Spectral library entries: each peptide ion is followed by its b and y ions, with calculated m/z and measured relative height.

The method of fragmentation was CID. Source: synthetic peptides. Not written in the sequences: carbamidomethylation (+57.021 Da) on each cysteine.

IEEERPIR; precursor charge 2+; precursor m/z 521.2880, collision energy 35
```
m=175.119 h=19 [y1]
m=243.134 h=14 [b2]
m=271.182 h=47 [y4 2+]
m=288.203 h=1 [y2]
m=335.703 h=100 [y5 2+]
m=372.177 h=4 [b3]
m=377.690 h=1 [b6 2+]
m=385.256 h=43 [y3]
m=400.225 h=96 [y6 2+]
m=434.232 h=1 [b7 2+]
m=464.746 h=15 [y7 2+]
m=501.219 h=5 [b4]
m=541.357 h=11 [y4]
m=657.320 h=17 [b5]
m=670.399 h=1 [y5]
m=754.373 h=1 [b6]
m=799.442 h=3 [y6]
m=867.457 h=28 [b7]
```

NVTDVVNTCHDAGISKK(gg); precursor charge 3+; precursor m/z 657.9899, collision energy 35
```
m=214.119 h=9 [b2]
m=261.156 h=2 [y1]
m=315.166 h=2 [b3]
m=359.216 h=1 [y6 2+]
m=430.193 h=3 [b4]
m=476.283 h=7 [y3]
m=485.259 h=3 [y8 2+]
m=529.262 h=6 [b5]
m=565.275 h=3 [y9 2+]
m=589.367 h=3 [y4]
m=615.798 h=5 [y10 2+]
m=628.330 h=5 [b6]
m=646.388 h=28 [y5]
m=672.820 h=14 [y11 2+]
m=692.302 h=3 [b13 2+]
m=717.425 h=3 [y6]
m=722.354 h=30 [y12 2+]
m=742.373 h=1 [b7]
m=748.844 h=2 [b14 2+]
m=771.888 h=12 [y13 2+]
m=792.360 h=2 [b15 2+]
m=829.402 h=34 [y14 2+]
m=832.452 h=2 [y7]
m=856.407 h=2 [b16 2+]
m=879.926 h=100 [y15 2+]
m=929.460 h=4 [y16 2+]
```

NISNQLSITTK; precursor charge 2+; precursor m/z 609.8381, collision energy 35
```
m=228.134 h=18 [b2]
m=248.160 h=3 [y2]
m=315.166 h=2 [b3]
m=349.208 h=17 [y3]
m=429.209 h=1 [b4]
m=462.292 h=7 [y4]
m=496.275 h=5 [y9 2+]
m=549.324 h=17 [y5]
m=552.817 h=8 [y10 2+]
m=557.268 h=10 [b5]
m=662.408 h=9 [y6]
m=670.352 h=6 [b6]
m=757.384 h=3 [b7]
m=790.467 h=5 [y7]
m=870.468 h=6 [b8]
m=904.510 h=10 [y8]
m=971.516 h=4 [b9]
m=991.542 h=100 [y9]
m=1072.563 h=2 [b10]
```

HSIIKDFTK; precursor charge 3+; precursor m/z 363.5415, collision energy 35
```
m=147.113 h=21 [y1]
m=198.118 h=2 [y3 2+]
m=225.098 h=25 [b2]
m=226.137 h=7 [b4 2+]
m=248.160 h=12 [y2]
m=255.632 h=4 [y4 2+]
m=290.184 h=12 [b5 2+]
m=319.679 h=14 [y5 2+]
m=338.182 h=76 [b3]
m=347.698 h=36 [b6 2+]
m=376.221 h=7 [y6 2+]
m=395.229 h=35 [y3]
m=421.232 h=12 [b7 2+]
m=432.763 h=29 [y7 2+]
m=451.266 h=68 [b4]
m=471.756 h=26 [b8 2+]
m=476.279 h=43 [y8 2+]
m=510.256 h=100 [y4]
m=579.361 h=9 [b5]
m=638.351 h=18 [y5]
m=694.388 h=2 [b6]
m=751.435 h=4 [y6]
```

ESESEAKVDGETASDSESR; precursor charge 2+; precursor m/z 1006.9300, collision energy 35
```
m=391.194 h=2 [y3]
m=478.226 h=36 [y4]
m=516.728 h=1 [b10 2+]
m=562.199 h=3 [b5]
m=593.253 h=4 [y5]
m=626.768 h=2 [y12 2+]
m=633.236 h=5 [b6]
m=680.285 h=14 [y6]
m=690.815 h=4 [y13 2+]
m=726.334 h=23 [y14 2+]
m=751.322 h=16 [y7]
m=761.331 h=5 [b7]
m=790.855 h=2 [y15 2+]
m=811.837 h=1 [b16 2+]
m=834.371 h=31 [y16 2+]
m=852.369 h=31 [y8]
m=860.400 h=24 [b8]
m=876.358 h=2 [b17 2+]
m=898.893 h=7 [y17 2+]
m=942.409 h=29 [y18 2+]
m=975.427 h=54 [b9]
m=981.412 h=6 [y9]
m=1032.448 h=2 [b10]
m=1038.433 h=100 [y10]
m=1153.460 h=89 [y11]
m=1161.491 h=6 [b11]
m=1252.529 h=70 [y12]
m=1262.538 h=4 [b12]
m=1333.575 h=4 [b13]
m=1380.624 h=26 [y13]
m=1420.607 h=2 [b14]
m=1451.661 h=17 [y14]
m=1535.634 h=21 [b15]
m=1580.703 h=2 [y15]
m=1667.735 h=1 [y16]
m=1751.709 h=5 [b17]
m=1838.741 h=2 [b18]
```

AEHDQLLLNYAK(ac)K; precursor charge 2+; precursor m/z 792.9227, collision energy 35
```
m=317.218 h=14 [y2]
m=338.146 h=5 [b3]
m=388.255 h=10 [y3]
m=404.203 h=1 [b7 2+]
m=453.173 h=14 [b4]
m=460.745 h=7 [b8 2+]
m=502.811 h=1 [y8 2+]
m=517.767 h=3 [b9 2+]
m=551.319 h=22 [y4]
m=581.231 h=14 [b5]
m=599.299 h=4 [b10 2+]
m=634.817 h=2 [b11 2+]
m=665.362 h=44 [y5]
m=692.883 h=100 [y11 2+]
m=694.315 h=48 [b6]
m=719.870 h=8 [b12 2+]
m=757.404 h=10 [y12 2+]
m=778.446 h=41 [y6]
m=807.400 h=29 [b7]
m=891.530 h=50 [y7]
m=920.484 h=37 [b8]
m=1004.614 h=29 [y8]
m=1034.526 h=19 [b9]
m=1132.672 h=22 [y9]
m=1197.590 h=14 [b10]
m=1247.699 h=24 [y10]
m=1268.627 h=18 [b11]
m=1384.758 h=3 [y11]
m=1438.733 h=18 [b12]
```

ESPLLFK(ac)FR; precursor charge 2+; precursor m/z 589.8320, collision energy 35
```
m=175.119 h=2 [y1]
m=322.187 h=14 [y2]
m=427.219 h=3 [b4]
m=481.795 h=100 [y7 2+]
m=492.293 h=55 [y3]
m=525.311 h=2 [y8 2+]
m=540.303 h=16 [b5]
m=639.361 h=80 [y4]
m=687.371 h=6 [b6]
m=752.445 h=19 [y5]
m=857.477 h=4 [b7]
m=865.529 h=2 [y6]
m=962.582 h=7 [y7]
m=1004.545 h=3 [b8]
```

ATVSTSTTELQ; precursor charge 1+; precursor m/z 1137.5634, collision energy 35
```
m=460.240 h=2 [b5]
m=490.251 h=2 [y4]
m=591.298 h=10 [y5]
m=648.320 h=5 [b7]
m=678.330 h=15 [y6]
m=749.368 h=10 [b8]
m=779.378 h=10 [y7]
m=866.410 h=27 [y8]
m=878.410 h=37 [b9]
m=965.479 h=56 [y9]
m=991.494 h=100 [b10]
m=1066.526 h=5 [y10]
```

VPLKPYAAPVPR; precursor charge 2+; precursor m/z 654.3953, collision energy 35
```
m=197.128 h=2 [b2]
m=310.213 h=7 [b3]
m=435.745 h=2 [y8 2+]
m=438.307 h=15 [b4]
m=468.293 h=4 [y4]
m=499.793 h=11 [y9 2+]
m=539.330 h=4 [y5]
m=556.335 h=2 [y10 2+]
m=604.861 h=17 [y11 2+]
m=610.367 h=3 [y6]
m=769.461 h=2 [b7]
m=773.430 h=2 [y7]
m=840.498 h=2 [b8]
m=870.483 h=100 [y8]
m=998.578 h=5 [y9]
m=1036.619 h=2 [b10]
m=1111.662 h=4 [y10]
```

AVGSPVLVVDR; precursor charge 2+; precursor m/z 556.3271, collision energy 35
```
m=171.113 h=7 [b2]
m=175.119 h=1 [y1]
m=228.134 h=3 [b3]
m=290.146 h=4 [y2]
m=315.166 h=24 [b4]
m=389.214 h=22 [y3]
m=399.248 h=16 [y7 2+]
m=412.219 h=2 [b5]
m=442.764 h=5 [y8 2+]
m=471.274 h=10 [y9 2+]
m=488.283 h=15 [y4]
m=511.287 h=13 [b6]
m=520.809 h=8 [y10 2+]
m=601.367 h=10 [y5]
m=624.372 h=6 [b7]
m=700.435 h=4 [y6]
m=723.440 h=13 [b8]
m=797.488 h=100 [y7]
m=822.508 h=3 [b9]
m=884.520 h=5 [y8]
m=937.535 h=1 [b10]
m=941.541 h=61 [y9]
```